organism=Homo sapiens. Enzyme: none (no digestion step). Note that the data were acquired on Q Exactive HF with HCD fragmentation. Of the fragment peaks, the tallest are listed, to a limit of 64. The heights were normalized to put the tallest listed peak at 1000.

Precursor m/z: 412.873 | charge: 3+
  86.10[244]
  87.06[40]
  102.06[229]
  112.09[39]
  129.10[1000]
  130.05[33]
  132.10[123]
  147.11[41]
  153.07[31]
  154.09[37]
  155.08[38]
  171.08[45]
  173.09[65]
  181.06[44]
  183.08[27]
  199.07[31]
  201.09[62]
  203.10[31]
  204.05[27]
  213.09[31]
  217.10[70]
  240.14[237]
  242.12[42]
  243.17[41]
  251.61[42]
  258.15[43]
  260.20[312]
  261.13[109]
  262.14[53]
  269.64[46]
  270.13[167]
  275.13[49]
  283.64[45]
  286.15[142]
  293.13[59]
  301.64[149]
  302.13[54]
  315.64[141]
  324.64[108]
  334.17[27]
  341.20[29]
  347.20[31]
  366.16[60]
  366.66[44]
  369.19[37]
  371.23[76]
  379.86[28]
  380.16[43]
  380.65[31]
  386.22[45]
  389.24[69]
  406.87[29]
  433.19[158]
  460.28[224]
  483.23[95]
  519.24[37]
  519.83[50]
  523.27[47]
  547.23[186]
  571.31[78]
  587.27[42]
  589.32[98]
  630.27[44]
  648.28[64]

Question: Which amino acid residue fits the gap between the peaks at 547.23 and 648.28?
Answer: The difference is 101.05, which corresponds to threonine (T), residue mass 101.05.

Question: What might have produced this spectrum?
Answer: REM(+15.99)NTEAEKL
Match confidence: 99%
Lower-ranked matches: -

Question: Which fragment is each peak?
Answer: 86.10 imm. L/I, 87.06 imm. N, 102.06 imm. E, 112.09 imm. R-NH3, 132.10 y1+, 173.09 internal EA-CO, 183.08 internal EA-H2O, 201.09 internal EA, 217.10 b3++, 240.14 internal EK-H2O, 243.17 y2-NH3+, 258.15 internal EK, 260.20 y2+, 286.15 b2+, 302.13 internal TEA, 315.64 b5-H2O++, 324.64 b5++, 369.19 b3-CH4SO+, 371.23 y3-H2O+, 380.16 b6-H2O++, 380.65 b6-NH3++, 389.24 y3+, 406.87 parent-H2O+++, 433.19 b3+, 460.28 y4+, 483.23 b4-CH4SO+, 519.24 a4+, 547.23 b4+, 571.31 y5-H2O+, 589.32 y5+, 630.27 b5-H2O+, 648.28 b5+